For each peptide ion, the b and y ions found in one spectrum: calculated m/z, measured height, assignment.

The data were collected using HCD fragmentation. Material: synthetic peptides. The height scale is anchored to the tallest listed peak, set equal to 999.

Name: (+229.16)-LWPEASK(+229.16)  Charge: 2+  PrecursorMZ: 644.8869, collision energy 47
{343.254, 999} = b1;
{376.276, 220} = y1;
{463.308, 210} = y2;
{529.334, 150} = b2;
{534.345, 230} = y3;
{663.387, 90} = y4;
{755.429, 40} = b4;
{760.440, 330} = y5;
{946.520, 30} = y6

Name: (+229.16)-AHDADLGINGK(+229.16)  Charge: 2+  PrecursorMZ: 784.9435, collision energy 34
{301.207, 579} = b1;
{376.276, 140} = y1;
{433.297, 290} = y2;
{438.266, 290} = b2;
{547.340, 480} = y3;
{553.293, 949} = b3;
{624.330, 140} = b4;
{634.843, 370} = y10++;
{660.424, 110} = y4;
{717.446, 500} = y5;
{739.357, 999} = b5;
{830.530, 769} = y6;
{852.441, 210} = b6;
{909.463, 170} = b7;
{945.557, 210} = y7;
{1016.594, 589} = y8;
{1022.547, 170} = b8;
{1131.621, 250} = y9;
{1136.590, 140} = b9;
{1268.680, 270} = y10

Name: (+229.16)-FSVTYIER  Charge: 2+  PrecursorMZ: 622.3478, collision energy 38
{175.119, 999} = y1;
{304.162, 70} = y2;
{377.239, 200} = b1;
{417.246, 50} = y3;
{464.271, 200} = b2;
{563.339, 230} = b3;
{580.309, 80} = y4;
{664.387, 480} = b4;
{681.357, 100} = y5;
{780.425, 70} = y6;
{827.450, 410} = b5;
{867.457, 220} = y7;
{940.534, 130} = b6;
{1069.577, 120} = b7